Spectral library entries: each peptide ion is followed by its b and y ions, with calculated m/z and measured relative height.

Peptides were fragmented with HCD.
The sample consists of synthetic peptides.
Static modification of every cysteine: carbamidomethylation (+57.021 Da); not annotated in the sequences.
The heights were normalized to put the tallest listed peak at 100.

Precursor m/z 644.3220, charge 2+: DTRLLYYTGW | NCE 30
205.0972[81] y1+
217.0819[3] b2+
262.1186[100] y2+
363.1663[24] y3+
373.1830[6] b3+
463.2425[2] b7++
486.2671[8] b4+
513.7664[4] b8++
526.2296[7] y4+
542.2771[3] b9++
599.3511[35] b5+
689.2930[3] y5+
762.4145[53] b6+
925.4778[54] b7+
1026.5255[46] b8+
1083.5470[51] b9+

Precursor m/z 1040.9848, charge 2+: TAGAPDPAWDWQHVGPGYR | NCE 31
173.0921[16] b2+
175.1190[11] y1+
230.1135[62] b3+
301.1506[24] b4+
338.1823[2] y2+
395.2037[2] y3+
398.2034[4] b5+
492.2565[24] y4+
513.2303[4] b6+
549.2780[90] y5+
550.2752[19] y9++
607.7887[2] y10++
610.2831[2] b7+
648.3464[30] y6+
681.3203[5] b8+
700.8284[9] y11++
736.3469[4] y12++
784.8733[100] y13++
842.3868[4] y14++
867.3995[1] b9+
890.9131[42] y15++
913.4639[22] y8+
926.4317[6] y16++
954.9424[5] y17++
982.4265[3] b10+
1099.5432[44] y9+
1168.5059[2] b11+
1214.5702[38] y10+
1296.5643[2] b12+
1400.6494[21] y11+
1471.6865[7] y12+
1532.6917[4] b14+
1568.7394[47] y13+
1683.7662[4] y14+
1780.8190[15] y15+

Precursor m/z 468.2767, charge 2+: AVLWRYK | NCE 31
147.1128[4] y1+
171.1128[38] b2+
284.1969[3] b3+
310.1761[3] y2+
326.6819[3] y4++
383.2239[49] y5++
432.7581[11] y6++
466.2773[11] y3+
626.3773[3] b5+
652.3566[63] y4+
765.4406[100] y5+
789.4406[1] b6+
864.5090[3] y6+

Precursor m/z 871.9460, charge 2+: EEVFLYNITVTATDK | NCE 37
147.1128[10] y1+
259.0925[100] b2+
262.1397[12] y2+
358.1609[32] b3+
363.1874[18] y3+
434.2245[17] y4+
505.2293[5] b4+
535.2722[38] y5+
634.3406[18] y6+
735.3883[31] y7+
848.4724[6] y8+
962.5153[17] y9+
1125.5786[24] y10+
1238.6627[5] y11+

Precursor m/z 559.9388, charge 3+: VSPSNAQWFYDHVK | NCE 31
147.1128[21] y1+
187.1077[66] b2+
192.1237[1] y3++
246.1812[16] y2+
331.1689[6] y5++
383.2401[28] y3+
404.7030[8] y6++
485.2354[4] b5+
497.7427[8] y7++
556.2725[3] b6+
597.2905[4] y9++
654.3120[7] y10++
661.3304[66] y5+
697.8280[17] y11++
746.3544[100] y12++
789.8704[23] y13++
808.3988[64] y6+
994.4781[46] y7+
1122.5367[13] y8+
1193.5739[10] y9+
1307.6167[5] y10+
1394.6488[6] y11+

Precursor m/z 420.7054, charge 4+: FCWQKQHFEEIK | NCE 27
147.1128[19] y1+
260.1969[28] y2+
308.1064[13] b2+
333.1789[6] y5++
389.2395[4] y3+
401.7083[5] y6++
431.1941[1] b9+++
458.2385[19] y10+++
465.7376[2] y7++
474.2083[4] b10+++
508.2320[9] b7++
511.5820[100] y11+++
518.2820[12] y4+
529.7851[11] y8++
581.7662[2] b8++
593.8144[6] y9++
646.2875[6] b9++
665.3505[14] y5+
686.8541[4] y10++
710.8088[11] b10++
802.4094[4] y6+
878.3978[2] b6+
930.4680[2] y7+

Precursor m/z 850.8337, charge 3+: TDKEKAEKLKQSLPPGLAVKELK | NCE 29
147.1128[5] y1+
260.1969[9] y2+
474.2195[10] b4+
477.8028[6] y9++
517.3344[10] y4+
526.3292[81] y10++
586.3377[12] b10++
650.3670[11] b11++
673.3515[5] b6+
693.8830[8] b12++
750.4250[100] b13++
798.9514[16] b14++
857.5455[6] y8+
932.5306[4] b17++
954.5983[23] y9+
968.0491[5] b18++
975.0933[7] y18++
1039.1407[5] y19++
1043.5731[8] b9+
1051.6510[95] y10+
1103.6621[9] y20++
1146.1521[7] b21++
1171.6681[4] b10+
1251.7671[9] y12+
1499.8428[18] b13+

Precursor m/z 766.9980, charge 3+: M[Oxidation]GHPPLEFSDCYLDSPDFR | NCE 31
175.1190[10] y1+
220.0916[6] b4++
322.1874[99] y2+
342.1230[13] b3+
463.2155[8] b8++
506.7404[9] y8++
534.2671[40] y4+
564.2449[12] b10++
621.2991[99] y5+
644.2692[6] y10++
649.3126[16] b6+
736.3260[100] y6+
778.3552[40] b7+
849.4101[70] y7+
925.4236[25] b8+
1012.4734[47] y8+
1127.4827[29] b10+
1172.5040[14] y9+
1287.5133[22] b11+